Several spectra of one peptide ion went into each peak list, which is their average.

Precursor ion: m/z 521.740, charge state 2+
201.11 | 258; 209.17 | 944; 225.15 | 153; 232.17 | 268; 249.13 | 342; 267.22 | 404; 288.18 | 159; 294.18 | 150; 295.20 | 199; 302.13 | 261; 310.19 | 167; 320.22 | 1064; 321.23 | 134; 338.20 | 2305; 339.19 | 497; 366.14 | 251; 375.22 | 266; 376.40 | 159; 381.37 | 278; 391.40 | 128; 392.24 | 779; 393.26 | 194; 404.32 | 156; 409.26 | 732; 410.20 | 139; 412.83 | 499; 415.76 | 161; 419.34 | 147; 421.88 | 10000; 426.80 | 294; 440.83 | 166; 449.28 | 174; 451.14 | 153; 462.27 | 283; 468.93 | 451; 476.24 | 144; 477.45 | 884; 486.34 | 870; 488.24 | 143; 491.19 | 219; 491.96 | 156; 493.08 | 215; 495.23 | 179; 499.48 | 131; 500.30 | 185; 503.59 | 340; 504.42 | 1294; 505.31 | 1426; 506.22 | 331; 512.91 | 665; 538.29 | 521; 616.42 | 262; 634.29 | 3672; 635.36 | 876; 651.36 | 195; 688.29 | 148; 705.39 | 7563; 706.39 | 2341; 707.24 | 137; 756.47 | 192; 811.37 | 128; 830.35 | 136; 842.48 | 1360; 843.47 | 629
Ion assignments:
  232.17 y2
  392.24 y3
  505.31 y4
  634.29 y5
  705.39 y6
  842.48 y7
  421.88 y7²⁺
  486.34 y8²⁺
  201.11 b2
  338.20 b3
  409.26 b4
  538.29 b5
  375.22 y3-NH3
  616.42 y5-H2O
  477.45 y8-H2O²⁺
  320.22 b3-H2O
  512.91 precursor-H2O²⁺
  393.26 y3 M+1
  410.20 b4 M+1
  506.22 y4 M+1
  635.36 y5 M+1
  706.39 y6 M+1
  843.47 y7 M+1
Top hit: AEHAEIC(cam)GR (confidence 99%)
Molecular formula: C41H67N15O15S
Calculated mass: 1041.4662 Da
Intensity explained: 78%
Backbone bonds with an ion: 7 of 8
Protein match: Isoleucine--tRNA ligase (ileS, P00956)
Organism: Escherichia coli

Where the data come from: The sample was sourced from Escherichia coli. The experiment used HCD for fragmentation. Fragment m/z values are accurate only to about 0.5.